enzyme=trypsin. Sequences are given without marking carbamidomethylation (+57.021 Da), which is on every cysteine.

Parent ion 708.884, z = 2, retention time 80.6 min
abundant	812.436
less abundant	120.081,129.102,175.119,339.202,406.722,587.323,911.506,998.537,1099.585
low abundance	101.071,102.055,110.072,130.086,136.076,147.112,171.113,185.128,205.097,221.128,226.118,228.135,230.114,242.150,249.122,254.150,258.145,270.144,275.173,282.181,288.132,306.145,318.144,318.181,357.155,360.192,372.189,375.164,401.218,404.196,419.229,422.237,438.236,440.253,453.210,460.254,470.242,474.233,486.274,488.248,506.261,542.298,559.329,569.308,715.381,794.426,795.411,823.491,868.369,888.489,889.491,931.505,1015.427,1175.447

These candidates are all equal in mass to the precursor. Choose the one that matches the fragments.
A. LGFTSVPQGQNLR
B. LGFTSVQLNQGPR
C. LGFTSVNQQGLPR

(A)
Matched b and y ions: 12 for A, 10 for B and 10 for C.

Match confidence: 0.99
Ion assignments: 101.071 (Imm-Q), 120.081 (Imm-F), 171.113 (b2), 175.119 (y1), 205.097 (internal GF), 221.128 (internal FT-CO), 226.118 (internal PQ), 228.135 (internal NL), 249.122 (internal FT), 288.132 (internal GFT-H2O), 306.145 (internal GFT), 318.181 (b3), 401.218 (b4-H2O), 406.722 (y7 2+), 419.229 (b4), 488.248 (b5-H2O), 506.261 (b5), 587.323 (y5), 715.381 (y6), 795.411 (y7-NH3), 812.436 (y7), 911.506 (y8), 998.537 (y9), 1099.585 (y10)